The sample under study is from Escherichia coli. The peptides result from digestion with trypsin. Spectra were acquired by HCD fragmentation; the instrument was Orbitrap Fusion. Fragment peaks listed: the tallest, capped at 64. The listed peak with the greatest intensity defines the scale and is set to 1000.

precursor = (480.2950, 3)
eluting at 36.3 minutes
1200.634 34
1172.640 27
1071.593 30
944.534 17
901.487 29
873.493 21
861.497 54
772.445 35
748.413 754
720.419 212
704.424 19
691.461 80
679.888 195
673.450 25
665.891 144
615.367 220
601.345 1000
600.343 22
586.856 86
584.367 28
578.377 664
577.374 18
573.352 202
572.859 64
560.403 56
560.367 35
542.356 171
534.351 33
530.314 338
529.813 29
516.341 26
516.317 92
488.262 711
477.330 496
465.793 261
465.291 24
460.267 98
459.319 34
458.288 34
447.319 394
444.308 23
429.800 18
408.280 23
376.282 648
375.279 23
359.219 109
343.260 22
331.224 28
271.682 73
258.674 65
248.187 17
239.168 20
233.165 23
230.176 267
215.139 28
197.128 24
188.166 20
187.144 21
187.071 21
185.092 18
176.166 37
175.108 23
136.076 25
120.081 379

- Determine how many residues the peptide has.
  The peptide has 8 residues.

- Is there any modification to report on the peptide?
  Yes, the peptide has a TMT 6/10/11-plex tag on the N-terminus and a TMT 6/10/11-plex tag on K8.

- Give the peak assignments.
  120.08 immonium F
239.17 y2^2
331.22 a1
359.22 b1
376.28 y1
459.32 y2-H2O
460.27 a2
477.33 y2
488.26 b2
560.37 y3-H2O
573.35 a3
578.38 y3
601.35 b3
673.45 y4-H2O
691.46 y4
720.42 a4
748.41 b4
861.50 b5
944.53 b6-H2O

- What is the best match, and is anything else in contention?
  [TMT6plex]-EELFITTK[TMT6plex]
Estimated confidence: very high, 99%

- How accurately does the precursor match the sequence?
  With a calculated m/z of 480.2901, the error comes to +10.2 ppm.

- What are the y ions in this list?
  y1, y2, y3 and y4.

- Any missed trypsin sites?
  Count: 0.

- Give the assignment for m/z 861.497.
  The ion b5 gives the peak at m/z 861.497; it corresponds to the first 5 residues (EELFI), charge 1+.